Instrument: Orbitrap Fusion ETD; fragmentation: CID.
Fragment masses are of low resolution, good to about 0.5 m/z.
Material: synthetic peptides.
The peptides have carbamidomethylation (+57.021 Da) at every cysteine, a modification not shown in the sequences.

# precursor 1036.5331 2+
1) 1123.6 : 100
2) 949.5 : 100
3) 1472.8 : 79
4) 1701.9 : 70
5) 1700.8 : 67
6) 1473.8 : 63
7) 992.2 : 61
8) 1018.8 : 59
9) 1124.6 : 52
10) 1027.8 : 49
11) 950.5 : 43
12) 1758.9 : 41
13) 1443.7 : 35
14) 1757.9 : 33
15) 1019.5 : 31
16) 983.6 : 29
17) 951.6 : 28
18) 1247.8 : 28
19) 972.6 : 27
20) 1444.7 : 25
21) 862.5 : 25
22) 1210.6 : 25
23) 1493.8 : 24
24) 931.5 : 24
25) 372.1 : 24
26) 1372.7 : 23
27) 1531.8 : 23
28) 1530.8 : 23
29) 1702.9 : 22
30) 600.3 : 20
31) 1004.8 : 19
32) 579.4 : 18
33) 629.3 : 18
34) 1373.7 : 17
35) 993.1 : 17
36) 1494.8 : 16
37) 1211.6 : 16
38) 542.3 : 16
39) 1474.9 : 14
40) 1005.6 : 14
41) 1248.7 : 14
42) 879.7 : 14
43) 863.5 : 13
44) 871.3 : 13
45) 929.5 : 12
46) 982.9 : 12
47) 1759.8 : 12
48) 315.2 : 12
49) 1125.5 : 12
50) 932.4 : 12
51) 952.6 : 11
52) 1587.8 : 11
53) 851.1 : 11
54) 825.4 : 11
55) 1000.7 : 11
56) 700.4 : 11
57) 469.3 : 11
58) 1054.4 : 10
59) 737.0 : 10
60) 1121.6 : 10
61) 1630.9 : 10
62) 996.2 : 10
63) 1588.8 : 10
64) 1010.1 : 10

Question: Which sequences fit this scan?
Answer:
#1 GASLLHPWSPPTQASGLGPQA, 99%

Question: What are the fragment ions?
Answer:
  315.2 y3
  372.1 y4
  542.3 y6
  579.4 b6
  629.3 y7
  700.4 y8
  851.1 b17++
  862.5 b8
  863.5 b8 iso1
  879.7 b18++
  929.5 y10
  931.5 b9-H2O
  932.4 b9-H2O iso1
  949.5 b9
  950.5 b9 iso1
  972.6 y19++
  992.2 b20++
  1027.8 precursor-H2O++
  1123.6 y12
  1124.6 y12 iso1
  1210.6 y13
  1211.6 y13 iso1
  1372.7 b13
  1373.7 b13 iso1
  1443.7 b14
  1444.7 b14 iso1
  1493.8 y15
  1494.8 y15 iso1
  1530.8 b15
  1531.8 b15 iso1
  1587.8 b16
  1588.8 b16 iso1
  1630.9 y16
  1700.8 b17
  1701.9 b17 iso1
  1757.9 b18
  1758.9 b18 iso1

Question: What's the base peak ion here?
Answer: The ion at m/z 1123.6 is y12, corresponding to the last 12 residues (PPTQASGLGPQA), charge 1+.

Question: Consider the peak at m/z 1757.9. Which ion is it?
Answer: m/z: 1757.9 | Ion: b18 | Description: the first 18 residues (GASLLHPWSPPTQASGLG), charge 1+

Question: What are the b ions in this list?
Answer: b6, b8, b9, b13, b14, b15, b16, b17, b18 and b20.

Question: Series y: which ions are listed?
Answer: y3, y4, y6, y7, y8, y10, y12, y13, y15, y16 and y19.